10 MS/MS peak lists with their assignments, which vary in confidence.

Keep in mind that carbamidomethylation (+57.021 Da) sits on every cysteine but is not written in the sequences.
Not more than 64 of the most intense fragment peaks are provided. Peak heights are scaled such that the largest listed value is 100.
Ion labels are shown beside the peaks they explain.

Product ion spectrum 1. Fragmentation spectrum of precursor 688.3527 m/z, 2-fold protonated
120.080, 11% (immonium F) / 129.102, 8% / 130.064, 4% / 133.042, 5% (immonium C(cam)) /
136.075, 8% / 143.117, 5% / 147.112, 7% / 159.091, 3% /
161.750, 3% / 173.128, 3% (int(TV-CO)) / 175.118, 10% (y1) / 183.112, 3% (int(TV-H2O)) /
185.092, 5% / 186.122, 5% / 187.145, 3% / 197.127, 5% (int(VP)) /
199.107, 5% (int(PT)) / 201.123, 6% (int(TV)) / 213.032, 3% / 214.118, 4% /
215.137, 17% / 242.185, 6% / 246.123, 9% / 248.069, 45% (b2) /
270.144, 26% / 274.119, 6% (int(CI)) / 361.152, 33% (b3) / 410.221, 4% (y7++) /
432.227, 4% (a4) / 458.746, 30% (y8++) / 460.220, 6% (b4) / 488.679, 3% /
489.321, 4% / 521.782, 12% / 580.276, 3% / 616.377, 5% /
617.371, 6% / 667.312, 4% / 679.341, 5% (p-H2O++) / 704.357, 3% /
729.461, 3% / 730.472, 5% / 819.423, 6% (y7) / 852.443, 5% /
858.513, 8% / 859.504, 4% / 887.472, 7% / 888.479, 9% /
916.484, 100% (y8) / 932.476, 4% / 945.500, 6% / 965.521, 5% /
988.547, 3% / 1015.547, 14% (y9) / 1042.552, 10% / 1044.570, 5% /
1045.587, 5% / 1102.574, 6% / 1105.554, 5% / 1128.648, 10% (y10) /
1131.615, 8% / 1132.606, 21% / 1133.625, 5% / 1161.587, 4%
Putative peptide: SCIVPPTVFEAR - 0.90
Share of listed intensity explained: 52%; Bonds covered: 5 of 11

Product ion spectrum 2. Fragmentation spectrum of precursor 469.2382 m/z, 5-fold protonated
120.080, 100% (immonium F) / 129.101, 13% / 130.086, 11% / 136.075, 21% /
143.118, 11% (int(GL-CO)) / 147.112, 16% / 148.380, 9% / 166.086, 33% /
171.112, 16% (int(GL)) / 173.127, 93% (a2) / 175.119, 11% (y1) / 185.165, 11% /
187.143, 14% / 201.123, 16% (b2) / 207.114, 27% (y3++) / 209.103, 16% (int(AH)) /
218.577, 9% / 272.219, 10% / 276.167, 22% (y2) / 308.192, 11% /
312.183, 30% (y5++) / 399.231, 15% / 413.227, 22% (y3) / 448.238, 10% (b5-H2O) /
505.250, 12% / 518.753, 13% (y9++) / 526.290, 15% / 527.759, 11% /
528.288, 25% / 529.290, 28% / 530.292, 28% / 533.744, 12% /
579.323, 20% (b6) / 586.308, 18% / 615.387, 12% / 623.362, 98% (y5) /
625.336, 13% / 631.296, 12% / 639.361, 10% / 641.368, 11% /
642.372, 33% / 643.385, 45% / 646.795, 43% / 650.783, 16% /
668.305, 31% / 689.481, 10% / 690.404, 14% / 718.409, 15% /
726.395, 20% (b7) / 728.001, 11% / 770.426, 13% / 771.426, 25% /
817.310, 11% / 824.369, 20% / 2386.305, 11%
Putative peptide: SIAHGLFLDQSHDNPSPIHTR - 0.90
Share of listed intensity explained: 44%; Bonds covered: 8 of 20

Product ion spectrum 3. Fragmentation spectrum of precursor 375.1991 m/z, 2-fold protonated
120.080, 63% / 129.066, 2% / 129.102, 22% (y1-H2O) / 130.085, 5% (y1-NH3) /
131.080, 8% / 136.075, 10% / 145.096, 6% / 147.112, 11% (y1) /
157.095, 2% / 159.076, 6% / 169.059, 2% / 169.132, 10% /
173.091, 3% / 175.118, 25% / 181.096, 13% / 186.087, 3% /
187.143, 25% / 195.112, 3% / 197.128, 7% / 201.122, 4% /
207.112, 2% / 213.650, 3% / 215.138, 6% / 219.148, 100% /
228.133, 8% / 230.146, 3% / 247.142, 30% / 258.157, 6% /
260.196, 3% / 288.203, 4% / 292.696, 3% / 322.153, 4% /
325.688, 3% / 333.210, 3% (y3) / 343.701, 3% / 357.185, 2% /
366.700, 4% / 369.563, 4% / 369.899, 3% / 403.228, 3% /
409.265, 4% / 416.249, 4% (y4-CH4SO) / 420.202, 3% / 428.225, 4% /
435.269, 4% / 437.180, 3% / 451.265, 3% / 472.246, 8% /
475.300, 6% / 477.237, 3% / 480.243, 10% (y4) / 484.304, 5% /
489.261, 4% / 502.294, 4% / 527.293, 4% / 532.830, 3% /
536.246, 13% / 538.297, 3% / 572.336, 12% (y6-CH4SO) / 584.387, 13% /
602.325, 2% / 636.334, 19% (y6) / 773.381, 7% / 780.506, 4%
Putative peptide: [+42.0106]-AGVM[+15.9949]SVK - 0.90
Share of listed intensity explained: 15%; Bonds covered: 4 of 6

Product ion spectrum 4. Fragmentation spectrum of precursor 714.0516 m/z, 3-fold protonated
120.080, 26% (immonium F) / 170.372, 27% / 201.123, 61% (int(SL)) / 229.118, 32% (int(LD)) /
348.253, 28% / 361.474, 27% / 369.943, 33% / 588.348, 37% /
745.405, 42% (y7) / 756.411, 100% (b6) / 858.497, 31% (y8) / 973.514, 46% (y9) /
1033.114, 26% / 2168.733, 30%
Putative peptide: QRIPFNPNSLDLGTPELTK - 0.60

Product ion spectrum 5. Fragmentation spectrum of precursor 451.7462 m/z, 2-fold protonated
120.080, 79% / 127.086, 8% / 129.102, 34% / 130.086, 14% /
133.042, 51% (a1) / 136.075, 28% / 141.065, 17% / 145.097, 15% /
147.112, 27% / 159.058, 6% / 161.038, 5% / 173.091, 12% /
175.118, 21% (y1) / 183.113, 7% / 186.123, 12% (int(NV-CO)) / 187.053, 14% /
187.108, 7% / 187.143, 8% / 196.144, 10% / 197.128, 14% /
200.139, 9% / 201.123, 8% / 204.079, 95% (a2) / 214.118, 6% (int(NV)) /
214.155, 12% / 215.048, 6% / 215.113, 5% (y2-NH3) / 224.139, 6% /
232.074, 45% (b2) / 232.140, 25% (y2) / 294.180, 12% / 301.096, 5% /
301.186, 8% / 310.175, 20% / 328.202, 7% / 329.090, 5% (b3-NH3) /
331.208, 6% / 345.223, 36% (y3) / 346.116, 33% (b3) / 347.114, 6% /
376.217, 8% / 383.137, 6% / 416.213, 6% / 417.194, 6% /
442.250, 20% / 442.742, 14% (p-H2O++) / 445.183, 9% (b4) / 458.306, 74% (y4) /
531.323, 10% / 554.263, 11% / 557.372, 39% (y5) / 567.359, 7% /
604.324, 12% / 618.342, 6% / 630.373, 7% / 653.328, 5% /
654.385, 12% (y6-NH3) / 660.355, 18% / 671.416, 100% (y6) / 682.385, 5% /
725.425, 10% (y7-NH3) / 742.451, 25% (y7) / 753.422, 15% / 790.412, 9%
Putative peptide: CANVLLGR - 0.99
Share of listed intensity explained: 53%; Bonds covered: 7 of 7

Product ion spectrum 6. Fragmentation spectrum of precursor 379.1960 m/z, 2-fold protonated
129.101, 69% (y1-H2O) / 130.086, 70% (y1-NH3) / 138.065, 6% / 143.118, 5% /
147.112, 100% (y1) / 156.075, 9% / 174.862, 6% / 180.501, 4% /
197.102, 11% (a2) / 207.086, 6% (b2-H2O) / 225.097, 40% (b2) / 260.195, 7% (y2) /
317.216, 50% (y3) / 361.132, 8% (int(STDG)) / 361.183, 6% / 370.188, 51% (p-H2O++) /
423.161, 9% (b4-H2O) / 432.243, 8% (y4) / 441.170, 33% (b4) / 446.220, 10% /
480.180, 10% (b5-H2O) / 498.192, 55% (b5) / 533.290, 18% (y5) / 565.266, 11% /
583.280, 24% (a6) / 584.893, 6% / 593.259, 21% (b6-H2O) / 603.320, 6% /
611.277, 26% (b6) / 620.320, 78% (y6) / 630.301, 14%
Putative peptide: HSTDGLK - 0.99
Share of listed intensity explained: 89%; Bonds covered: 6 of 6

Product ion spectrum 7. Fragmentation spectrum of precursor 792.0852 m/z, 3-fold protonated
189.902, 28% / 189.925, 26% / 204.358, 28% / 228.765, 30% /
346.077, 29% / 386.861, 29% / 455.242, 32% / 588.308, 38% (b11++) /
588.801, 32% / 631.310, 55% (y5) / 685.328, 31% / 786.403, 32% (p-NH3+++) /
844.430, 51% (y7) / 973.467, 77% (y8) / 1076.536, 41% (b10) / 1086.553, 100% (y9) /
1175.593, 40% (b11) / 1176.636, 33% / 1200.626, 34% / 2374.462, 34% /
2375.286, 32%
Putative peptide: KFDVNSSAINVLIENVNNLDR - 0.90
Share of listed intensity explained: 52%; Bonds covered: 6 of 20

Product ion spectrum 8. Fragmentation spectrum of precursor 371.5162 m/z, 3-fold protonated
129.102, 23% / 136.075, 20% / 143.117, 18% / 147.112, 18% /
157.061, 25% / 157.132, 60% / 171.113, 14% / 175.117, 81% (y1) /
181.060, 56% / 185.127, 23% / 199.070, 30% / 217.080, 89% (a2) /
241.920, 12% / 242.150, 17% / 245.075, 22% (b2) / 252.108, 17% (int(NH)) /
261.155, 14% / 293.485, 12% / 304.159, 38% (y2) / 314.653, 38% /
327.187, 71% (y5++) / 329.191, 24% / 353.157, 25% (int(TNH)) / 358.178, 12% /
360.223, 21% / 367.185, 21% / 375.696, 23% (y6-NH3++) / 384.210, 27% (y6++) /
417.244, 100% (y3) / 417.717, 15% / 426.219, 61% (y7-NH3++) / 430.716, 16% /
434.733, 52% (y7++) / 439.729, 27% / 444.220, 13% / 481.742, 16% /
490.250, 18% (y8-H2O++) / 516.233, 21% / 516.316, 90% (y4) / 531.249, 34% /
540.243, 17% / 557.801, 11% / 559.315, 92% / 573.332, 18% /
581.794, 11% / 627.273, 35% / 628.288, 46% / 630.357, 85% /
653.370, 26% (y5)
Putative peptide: DETNHVIER - 0.99
Share of listed intensity explained: 45%; Bonds covered: 7 of 8

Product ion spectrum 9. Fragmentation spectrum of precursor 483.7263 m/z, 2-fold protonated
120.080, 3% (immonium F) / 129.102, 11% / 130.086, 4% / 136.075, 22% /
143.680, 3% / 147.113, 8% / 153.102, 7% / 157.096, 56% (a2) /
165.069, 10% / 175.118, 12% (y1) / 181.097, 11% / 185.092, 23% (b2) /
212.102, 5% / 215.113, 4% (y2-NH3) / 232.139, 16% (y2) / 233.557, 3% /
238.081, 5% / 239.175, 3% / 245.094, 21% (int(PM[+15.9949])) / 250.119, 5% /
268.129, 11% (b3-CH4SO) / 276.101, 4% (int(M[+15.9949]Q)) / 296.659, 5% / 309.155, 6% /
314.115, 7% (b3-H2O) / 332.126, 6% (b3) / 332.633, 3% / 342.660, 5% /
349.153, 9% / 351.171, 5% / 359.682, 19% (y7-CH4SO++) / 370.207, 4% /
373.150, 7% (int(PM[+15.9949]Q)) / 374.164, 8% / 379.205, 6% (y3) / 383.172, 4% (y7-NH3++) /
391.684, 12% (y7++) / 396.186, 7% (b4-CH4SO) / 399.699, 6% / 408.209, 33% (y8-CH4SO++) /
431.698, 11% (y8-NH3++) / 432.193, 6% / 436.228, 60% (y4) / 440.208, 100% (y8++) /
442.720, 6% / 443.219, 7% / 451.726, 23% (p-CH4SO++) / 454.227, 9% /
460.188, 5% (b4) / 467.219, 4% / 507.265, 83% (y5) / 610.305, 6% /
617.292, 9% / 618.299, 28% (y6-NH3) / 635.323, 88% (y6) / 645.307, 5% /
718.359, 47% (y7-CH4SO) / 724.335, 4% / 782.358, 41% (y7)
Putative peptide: SPM[+15.9949]QAGFGR - 0.99
Share of listed intensity explained: 78%; Bonds covered: 8 of 8

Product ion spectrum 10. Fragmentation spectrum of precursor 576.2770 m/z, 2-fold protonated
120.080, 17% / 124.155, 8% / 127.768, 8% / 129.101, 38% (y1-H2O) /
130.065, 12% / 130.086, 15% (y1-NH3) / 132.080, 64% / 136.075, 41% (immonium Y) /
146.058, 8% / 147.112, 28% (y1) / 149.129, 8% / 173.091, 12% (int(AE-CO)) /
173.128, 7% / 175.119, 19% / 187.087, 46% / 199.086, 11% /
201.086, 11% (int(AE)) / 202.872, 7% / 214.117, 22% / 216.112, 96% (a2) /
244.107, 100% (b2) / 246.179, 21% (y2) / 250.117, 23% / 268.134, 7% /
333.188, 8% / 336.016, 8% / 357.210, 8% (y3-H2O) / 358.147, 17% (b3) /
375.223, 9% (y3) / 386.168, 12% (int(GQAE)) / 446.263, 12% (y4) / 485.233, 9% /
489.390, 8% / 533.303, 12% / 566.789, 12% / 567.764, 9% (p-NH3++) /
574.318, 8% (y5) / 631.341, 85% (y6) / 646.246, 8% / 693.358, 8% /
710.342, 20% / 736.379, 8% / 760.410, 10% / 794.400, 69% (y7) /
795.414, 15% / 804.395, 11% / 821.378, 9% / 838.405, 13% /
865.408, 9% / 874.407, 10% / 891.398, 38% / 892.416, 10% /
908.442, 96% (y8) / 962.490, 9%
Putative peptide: GWNYGQAEVK - 0.99
Share of listed intensity explained: 58%; Bonds covered: 8 of 9

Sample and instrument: Material from Caenorhabditis elegans was analysed. The sample: material: embryos; treatment: heat stress (26 °C); extract: GFP-Trap immunoprecipitation. Proteins were subjected to digestion with trypsin. The peptide ions were fragmented by HCD; the mass spectrometer was Orbitrap Exploris 480.